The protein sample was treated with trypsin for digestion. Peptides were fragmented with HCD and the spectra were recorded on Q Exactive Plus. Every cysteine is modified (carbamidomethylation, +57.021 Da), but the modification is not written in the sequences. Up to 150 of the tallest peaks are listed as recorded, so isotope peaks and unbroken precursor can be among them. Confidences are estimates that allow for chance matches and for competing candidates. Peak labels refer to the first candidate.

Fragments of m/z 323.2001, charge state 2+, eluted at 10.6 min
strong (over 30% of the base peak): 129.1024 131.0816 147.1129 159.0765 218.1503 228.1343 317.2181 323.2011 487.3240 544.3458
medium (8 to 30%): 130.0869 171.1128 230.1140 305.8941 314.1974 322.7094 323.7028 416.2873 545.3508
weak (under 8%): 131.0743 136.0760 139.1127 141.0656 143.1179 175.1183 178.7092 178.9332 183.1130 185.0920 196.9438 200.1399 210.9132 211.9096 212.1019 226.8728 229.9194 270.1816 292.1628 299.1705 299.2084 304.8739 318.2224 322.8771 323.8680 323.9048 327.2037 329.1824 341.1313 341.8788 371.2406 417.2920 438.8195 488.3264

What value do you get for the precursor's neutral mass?
644.386 Da, i.e. (m/z − 1.00728) × 2.

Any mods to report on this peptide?
No.

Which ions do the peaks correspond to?
| m/z | ion |
|---|---|
| 544.3458 | y6 |
| 323.2011 | prec^2+ |
| 159.0765 | b2 |
| 487.3240 | y5 |
| 218.1503 | y2 |
| 131.0816 | a2 |
| 129.1024 | y1-18 |
| 228.1343 | internal-GAV |
| 317.2181 | y3 |
| 147.1129 | y1 |
| 416.2873 | y4 |
| 230.1140 | b3 |
| 130.0869 | y1-17 |
| 323.7028 | prec^2+ iso1 |
| 314.1974 | prec-18^2+ |
| 545.3508 | y6 iso1 |
| 171.1128 | internal-AV |
| 143.1179 | internal-AV-28 |
| 488.3264 | y5 iso1 |
| 200.1399 | y2-18 |
| 329.1824 | b4 |
| 327.2037 | internal-GAVV |
| 318.2224 | y3 iso1 |
| 270.1816 | internal-AVV |
| 299.2084 | y3-18 |
| 141.0656 | b2-18 |
| 417.2920 | y4 iso1 |
| 212.1019 | b3-18 |

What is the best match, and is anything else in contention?
1. TGAVVAK	99%

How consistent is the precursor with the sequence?
The error is -0.1 ppm relative to the theoretical m/z of 323.2001.

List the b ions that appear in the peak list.
b2, b3 and b4.

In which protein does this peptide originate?
Elongation factor 1-alpha (eef1a1, P0CT31), residues 371 to 377; the same sequence is also encoded elsewhere (other genes: 1).